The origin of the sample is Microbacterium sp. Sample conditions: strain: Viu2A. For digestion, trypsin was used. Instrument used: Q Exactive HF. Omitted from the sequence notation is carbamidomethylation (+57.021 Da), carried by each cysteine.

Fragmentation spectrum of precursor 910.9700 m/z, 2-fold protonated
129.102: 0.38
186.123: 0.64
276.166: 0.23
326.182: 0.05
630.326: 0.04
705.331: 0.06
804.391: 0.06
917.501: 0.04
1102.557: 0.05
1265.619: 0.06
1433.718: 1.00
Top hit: TTGKPAYNAIVWQDTR
Confidence: strong
Modifications: none; Mass error: +2.1 ppm; Matched intensity: 83%; Cleavages seen: 7 of 15; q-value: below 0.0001; Protein: Glycerol kinase GlpK (glpK, A0ACD4B1M4); Position in protein: 91-106
Annotated peaks: 186.123 is internal GK; 276.166 is y(2); 630.326 is internal PAYNAI; 705.331 is y(5); 804.391 is y(6); 917.501 is y(7); 1102.557 is y(9); 1265.619 is y(10); 1433.718 is y(12)